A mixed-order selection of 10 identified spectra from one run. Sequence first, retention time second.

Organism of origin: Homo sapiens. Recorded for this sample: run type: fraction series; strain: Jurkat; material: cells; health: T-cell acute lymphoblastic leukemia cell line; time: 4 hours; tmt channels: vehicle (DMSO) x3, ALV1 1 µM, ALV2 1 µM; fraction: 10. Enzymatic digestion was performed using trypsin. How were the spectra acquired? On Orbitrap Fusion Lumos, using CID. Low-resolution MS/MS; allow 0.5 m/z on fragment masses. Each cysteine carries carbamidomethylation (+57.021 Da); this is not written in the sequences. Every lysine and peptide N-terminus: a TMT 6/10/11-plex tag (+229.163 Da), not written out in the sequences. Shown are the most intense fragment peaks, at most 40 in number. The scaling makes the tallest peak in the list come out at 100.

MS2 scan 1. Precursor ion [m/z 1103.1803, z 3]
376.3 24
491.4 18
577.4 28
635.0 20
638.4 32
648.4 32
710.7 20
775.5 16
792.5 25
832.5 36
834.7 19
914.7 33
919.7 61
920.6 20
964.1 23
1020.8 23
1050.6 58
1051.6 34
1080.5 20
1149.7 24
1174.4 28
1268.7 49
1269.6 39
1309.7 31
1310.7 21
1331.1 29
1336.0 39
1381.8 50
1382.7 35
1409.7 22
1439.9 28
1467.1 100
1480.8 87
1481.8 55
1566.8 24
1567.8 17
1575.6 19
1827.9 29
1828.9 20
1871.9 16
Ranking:
#1 TVFAGSSCNDIVCTEQCVMSGHFDK, confident, 99%
Marked peaks:
376.3 24 y1
491.4 18 y2
577.4 28 b3
635.0 20 b10++
638.4 32 y3
648.4 32 b4
710.7 20 unassigned
775.5 16 y4
792.5 25 b6
832.5 36 y5
834.7 19 y12++
914.7 33 y13++
919.7 61 y6
920.6 20 y6 13C
964.1 23 y14++
1020.8 23 y15++
1050.6 58 y7
1051.6 34 y7 13C
1080.5 20 unassigned
1149.7 24 y8
1174.4 28 unassigned
1268.7 49 b10
1269.6 39 b10 13C
1309.7 31 y9
1310.7 21 y9 13C
1331.1 29 unassigned
1336.0 39 b22++
1381.8 50 b11
1382.7 35 b11 13C
1409.7 22 unassigned
1439.9 28 y23++
1467.1 100 b24++
1480.8 87 b12
1481.8 55 b12 13C
1566.8 24 y11
1567.8 17 y11 13C
1575.6 19 unassigned
1827.9 29 y13
1828.9 20 y13 13C
1871.9 16 unassigned
RT (min): 153.1

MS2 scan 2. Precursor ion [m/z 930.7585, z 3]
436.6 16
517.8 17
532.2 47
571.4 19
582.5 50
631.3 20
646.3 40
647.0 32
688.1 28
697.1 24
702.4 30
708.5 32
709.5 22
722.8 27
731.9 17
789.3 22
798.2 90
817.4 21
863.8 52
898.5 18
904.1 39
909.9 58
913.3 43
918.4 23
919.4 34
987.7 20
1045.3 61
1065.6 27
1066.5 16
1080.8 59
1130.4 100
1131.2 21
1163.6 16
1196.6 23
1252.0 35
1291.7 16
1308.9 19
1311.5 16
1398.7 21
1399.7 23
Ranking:
#1 ELVHYYEQTSDMM[Oxidation]TDAVNENR, fairly confident, 90%
#2 ELVHYYEQTSDM[Oxidation]MTDAVNENR, doubtful, 10%
Marked peaks (top candidate):
436.6 16 b5++
517.8 17 b6++
532.2 47 y4
571.4 19 b3
582.5 50 b7++
631.3 20 y5
646.3 40 b8++
647.0 32 unassigned
688.1 28 unassigned
697.1 24 b9++
702.4 30 y6
708.5 32 b4
709.5 22 unassigned
722.8 27 unassigned
731.9 17 unassigned
789.3 22 unassigned
798.2 90 b11++
817.4 21 y7
863.8 52 b12++
898.5 18 unassigned
904.1 39 unassigned
909.9 58 unassigned
913.3 43 unassigned
918.4 23 y8
919.4 34 unassigned
987.7 20 b14++
1045.3 61 b15++
1065.6 27 y9
1066.5 16 y9 13C
1080.8 59 b16++
1130.4 100 b17++
1131.2 21 unassigned
1163.6 16 b7
1196.6 23 y10
1252.0 35 b19++
1291.7 16 b8
1308.9 19 b20++
1311.5 16 y11
1398.7 21 y12
1399.7 23 y12 13C
RT (min): 75.9

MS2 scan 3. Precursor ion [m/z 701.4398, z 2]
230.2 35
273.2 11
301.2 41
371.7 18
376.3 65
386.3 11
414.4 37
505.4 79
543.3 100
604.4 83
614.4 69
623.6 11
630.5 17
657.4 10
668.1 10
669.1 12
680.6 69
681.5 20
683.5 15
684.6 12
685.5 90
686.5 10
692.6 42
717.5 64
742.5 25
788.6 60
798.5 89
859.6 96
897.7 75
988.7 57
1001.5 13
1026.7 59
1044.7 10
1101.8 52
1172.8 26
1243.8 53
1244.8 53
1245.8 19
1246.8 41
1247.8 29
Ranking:
#1 ALEAALVEK, confident, 99%
Marked peaks:
230.2 35 unassigned
273.2 11 a1
301.2 41 b1
371.7 18 unassigned
376.3 65 y1
386.3 11 a2
414.4 37 b2
505.4 79 y2
543.3 100 b3
604.4 83 y3
614.4 69 b4
623.6 11 unassigned
630.5 17 unassigned
657.4 10 a5
668.1 10 unassigned
669.1 12 unassigned
680.6 69 unassigned
681.5 20 unassigned
683.5 15 unassigned
684.6 12 unassigned
685.5 90 b5
686.5 10 b5 13C
692.6 42 p-H2O++
717.5 64 y4
742.5 25 unassigned
788.6 60 y5
798.5 89 b6
859.6 96 y6
897.7 75 b7
988.7 57 y7
1001.5 13 unassigned
1026.7 59 b8
1044.7 10 unassigned
1101.8 52 y8
1172.8 26 unassigned
1243.8 53 unassigned
1244.8 53 unassigned
1245.8 19 unassigned
1246.8 41 unassigned
1247.8 29 unassigned
RT (min): 107.5

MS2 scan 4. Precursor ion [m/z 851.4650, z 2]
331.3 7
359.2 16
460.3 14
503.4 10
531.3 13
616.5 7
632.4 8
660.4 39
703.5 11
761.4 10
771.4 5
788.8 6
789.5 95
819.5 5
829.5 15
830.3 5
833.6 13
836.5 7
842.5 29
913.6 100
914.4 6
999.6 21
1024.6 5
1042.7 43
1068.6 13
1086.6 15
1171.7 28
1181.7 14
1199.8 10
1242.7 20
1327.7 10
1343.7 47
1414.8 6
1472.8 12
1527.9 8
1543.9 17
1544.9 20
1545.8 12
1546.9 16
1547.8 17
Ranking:
#1 ETAEEPLSIQSLR, confident, 99%
Marked peaks:
331.3 7 a1
359.2 16 b1
460.3 14 b2
503.4 10 y4 or a3
531.3 13 b3
616.5 7 y5
632.4 8 a4
660.4 39 b4
703.5 11 y6
761.4 10 a5
771.4 5 b5-H2O
788.8 6 unassigned
789.5 95 b5
819.5 5 unassigned
829.5 15 unassigned
830.3 5 unassigned
833.6 13 unassigned
836.5 7 unassigned
842.5 29 p-H2O++
913.6 100 y8
914.4 6 y8 13C
999.6 21 b7
1024.6 5 y9-H2O
1042.7 43 y9
1068.6 13 b8-H2O
1086.6 15 b8
1171.7 28 y10
1181.7 14 b9-H2O
1199.8 10 b9
1242.7 20 y11
1327.7 10 b10
1343.7 47 y12
1414.8 6 b11
1472.8 12 unassigned
1527.9 8 b12
1543.9 17 unassigned
1544.9 20 unassigned
1545.8 12 unassigned
1546.9 16 unassigned
1547.8 17 unassigned
RT (min): 87.9

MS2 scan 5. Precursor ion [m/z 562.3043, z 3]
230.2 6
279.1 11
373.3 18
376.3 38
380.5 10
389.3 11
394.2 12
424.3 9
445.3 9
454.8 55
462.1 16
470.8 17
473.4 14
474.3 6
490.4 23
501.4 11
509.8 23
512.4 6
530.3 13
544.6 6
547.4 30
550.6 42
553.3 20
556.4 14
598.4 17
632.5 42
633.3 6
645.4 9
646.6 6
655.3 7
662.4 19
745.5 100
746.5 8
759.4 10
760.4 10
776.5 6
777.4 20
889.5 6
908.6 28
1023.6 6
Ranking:
#1 ATVMLYDDGNK, confident, 99%
Marked peaks:
230.2 6 unassigned
279.1 11 unassigned
373.3 18 b5++
376.3 38 y1
380.5 10 unassigned
389.3 11 y5++
394.2 12 unassigned
424.3 9 unassigned
445.3 9 unassigned
454.8 55 b6++
462.1 16 unassigned
470.8 17 y6++
473.4 14 a3 or y2-NH3
474.3 6 unassigned
490.4 23 y2
501.4 11 b3
509.8 23 unassigned
512.4 6 b7++
530.3 13 y3-NH3
544.6 6 unassigned
547.4 30 y3
550.6 42 unassigned
553.3 20 unassigned
556.4 14 p-H2O+++
598.4 17 b9++
632.5 42 b4
633.3 6 b4 13C
645.4 9 y4-NH3
646.6 6 unassigned
655.3 7 b10++
662.4 19 y4
745.5 100 b5
746.5 8 b5 13C
759.4 10 y5-H2O
760.4 10 y5-NH3
776.5 6 unassigned
777.4 20 y5
889.5 6 unassigned
908.6 28 b6
1023.6 6 b7
RT (min): 82.3

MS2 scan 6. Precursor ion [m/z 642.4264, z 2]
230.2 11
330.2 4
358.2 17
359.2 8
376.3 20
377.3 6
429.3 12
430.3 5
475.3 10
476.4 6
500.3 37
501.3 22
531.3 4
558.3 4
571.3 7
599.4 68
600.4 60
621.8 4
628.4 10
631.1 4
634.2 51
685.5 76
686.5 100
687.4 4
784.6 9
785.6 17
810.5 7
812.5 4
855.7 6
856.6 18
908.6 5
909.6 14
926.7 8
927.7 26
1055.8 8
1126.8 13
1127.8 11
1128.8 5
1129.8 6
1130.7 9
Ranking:
#1 QAAVPLVK, confident, 99%
Marked peaks:
230.2 11 unassigned
330.2 4 a1
358.2 17 b1
359.2 8 unassigned
376.3 20 y1
377.3 6 y1 13C
429.3 12 b2
430.3 5 b2 13C
475.3 10 y2
476.4 6 unassigned
500.3 37 b3
501.3 22 unassigned
531.3 4 unassigned
558.3 4 unassigned
571.3 7 unassigned
599.4 68 b4
600.4 60 unassigned
621.8 4 unassigned
628.4 10 unassigned
631.1 4 unassigned
634.2 51 unassigned
685.5 76 y4
686.5 100 unassigned
687.4 4 unassigned
784.6 9 y5
785.6 17 unassigned
810.5 7 unassigned
812.5 4 unassigned
855.7 6 y6
856.6 18 unassigned
908.6 5 b7
909.6 14 y7-NH3
926.7 8 y7
927.7 26 unassigned
1055.8 8 unassigned
1126.8 13 unassigned
1127.8 11 unassigned
1128.8 5 unassigned
1129.8 6 unassigned
1130.7 9 unassigned
RT (min): 72.2

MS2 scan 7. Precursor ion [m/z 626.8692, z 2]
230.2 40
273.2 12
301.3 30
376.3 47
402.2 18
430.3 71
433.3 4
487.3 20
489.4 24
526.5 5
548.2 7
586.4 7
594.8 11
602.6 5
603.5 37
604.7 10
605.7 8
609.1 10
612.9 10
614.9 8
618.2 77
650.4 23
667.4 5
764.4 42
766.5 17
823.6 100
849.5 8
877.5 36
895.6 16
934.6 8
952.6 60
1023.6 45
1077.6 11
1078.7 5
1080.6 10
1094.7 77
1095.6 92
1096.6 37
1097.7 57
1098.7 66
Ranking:
#1 AEGYNLK, confident, 99%
Marked peaks:
230.2 40 unassigned
273.2 12 a1
301.3 30 b1
376.3 47 y1
402.2 18 a2
430.3 71 b2
433.3 4 unassigned
487.3 20 b3
489.4 24 y2
526.5 5 unassigned
548.2 7 unassigned
586.4 7 y3-NH3
594.8 11 unassigned
602.6 5 unassigned
603.5 37 y3
604.7 10 y3 13C
605.7 8 unassigned
609.1 10 unassigned
612.9 10 unassigned
614.9 8 unassigned
618.2 77 p-H2O++
650.4 23 b4
667.4 5 unassigned
764.4 42 b5
766.5 17 y4
823.6 100 y5
849.5 8 a6
877.5 36 b6
895.6 16 unassigned
934.6 8 y6-H2O
952.6 60 y6
1023.6 45 unassigned
1077.6 11 unassigned
1078.7 5 unassigned
1080.6 10 unassigned
1094.7 77 unassigned
1095.6 92 unassigned
1096.6 37 unassigned
1097.7 57 unassigned
1098.7 66 unassigned
RT (min): 42.2

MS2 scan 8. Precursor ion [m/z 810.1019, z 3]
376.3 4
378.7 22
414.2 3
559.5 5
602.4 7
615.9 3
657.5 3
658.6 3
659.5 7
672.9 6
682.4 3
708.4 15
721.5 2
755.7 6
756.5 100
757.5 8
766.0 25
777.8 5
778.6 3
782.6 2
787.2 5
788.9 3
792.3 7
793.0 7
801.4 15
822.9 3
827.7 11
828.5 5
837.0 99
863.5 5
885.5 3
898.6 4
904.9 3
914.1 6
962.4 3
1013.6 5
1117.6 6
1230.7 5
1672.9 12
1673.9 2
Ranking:
#1 HGEEQPPILNADAAPGPEK, confident, 99%
Marked peaks:
376.3 4 y1
378.7 22 y5++
414.2 3 y6++
559.5 5 b8++
602.4 7 y3
615.9 3 b9++
657.5 3 unassigned
658.6 3 unassigned
659.5 7 y4
672.9 6 b10++
682.4 3 b4
708.4 15 b11++
721.5 2 unassigned
755.7 6 unassigned
756.5 100 y5
757.5 8 y5 13C
766.0 25 b12++
777.8 5 unassigned
778.6 3 unassigned
782.6 2 unassigned
787.2 5 unassigned
788.9 3 unassigned
792.3 7 unassigned
793.0 7 unassigned
801.4 15 b13++
822.9 3 unassigned
827.7 11 y6
828.5 5 y6 13C
837.0 99 b14++
863.5 5 unassigned
885.5 3 b15++
898.6 4 y7
904.9 3 unassigned
914.1 6 b16++
962.4 3 b17++
1013.6 5 y8
1117.6 6 b8
1230.7 5 b9
1672.9 12 b14
1673.9 2 b14 13C
RT (min): 63.8

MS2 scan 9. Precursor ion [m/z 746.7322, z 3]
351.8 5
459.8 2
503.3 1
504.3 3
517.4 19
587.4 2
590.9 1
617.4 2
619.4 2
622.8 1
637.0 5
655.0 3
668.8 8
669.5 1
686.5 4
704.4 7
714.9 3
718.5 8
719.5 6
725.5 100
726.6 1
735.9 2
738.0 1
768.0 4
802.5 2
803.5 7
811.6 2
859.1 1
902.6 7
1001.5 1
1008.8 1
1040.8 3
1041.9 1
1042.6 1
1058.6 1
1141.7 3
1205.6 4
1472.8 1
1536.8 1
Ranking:
#1 KDSEDM[Oxidation]GVVVSLGTGNR, confident, 99%
Marked peaks:
351.8 5 b2++
459.8 2 unassigned
503.3 1 unassigned
504.3 3 y5
517.4 19 b5++
587.4 2 unassigned
590.9 1 unassigned
617.4 2 y6
619.4 2 b7++
622.8 1 unassigned
637.0 5 unassigned
655.0 3 unassigned
668.8 8 b8++
669.5 1 unassigned
686.5 4 y7-H2O
704.4 7 y7
714.9 3 unassigned
718.5 8 b9++
719.5 6 unassigned
725.5 100 y14++
726.6 1 unassigned
735.9 2 unassigned
738.0 1 unassigned
768.0 4 b10++
802.5 2 unassigned
803.5 7 y8
811.6 2 unassigned
859.1 1 unassigned
902.6 7 y9
1001.5 1 unassigned
1008.8 1 unassigned
1040.8 3 unassigned
1041.9 1 unassigned
1042.6 1 unassigned
1058.6 1 y11
1141.7 3 unassigned
1205.6 4 y12
1472.8 1 unassigned
1536.8 1 y15
RT (min): 50.8

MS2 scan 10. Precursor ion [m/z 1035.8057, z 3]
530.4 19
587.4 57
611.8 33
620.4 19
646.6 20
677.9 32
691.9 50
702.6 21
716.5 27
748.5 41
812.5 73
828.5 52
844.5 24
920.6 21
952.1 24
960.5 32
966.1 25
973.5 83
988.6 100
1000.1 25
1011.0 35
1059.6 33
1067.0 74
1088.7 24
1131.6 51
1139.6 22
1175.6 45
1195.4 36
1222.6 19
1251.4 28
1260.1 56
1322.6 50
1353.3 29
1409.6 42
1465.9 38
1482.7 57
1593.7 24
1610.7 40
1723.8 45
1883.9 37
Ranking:
#1 GQGDLQCPHCLQCFSDEQGEELLR, confident, 99%
Marked peaks:
530.4 19 y4
587.4 57 b4
611.8 33 b9++
620.4 19 unassigned
646.6 20 unassigned
677.9 32 unassigned
691.9 50 b10++
702.6 21 unassigned
716.5 27 y6
748.5 41 b11++
812.5 73 b12++
828.5 52 b6
844.5 24 y7
920.6 21 unassigned
952.1 24 unassigned
960.5 32 a7
966.1 25 b14++
973.5 83 y8
988.6 100 b7
1000.1 25 unassigned
1011.0 35 y16++
1059.6 33 y17++
1067.0 74 b16++
1088.7 24 y9
1131.6 51 b17++
1139.6 22 y18++
1175.6 45 y10
1195.4 36 b18++
1222.6 19 b9
1251.4 28 unassigned
1260.1 56 y20++
1322.6 50 y11
1353.3 29 b21++
1409.6 42 b22++
1465.9 38 b23++
1482.7 57 y12
1593.7 24 y13-NH3
1610.7 40 y13
1723.8 45 y14
1883.9 37 y15
RT (min): 106.3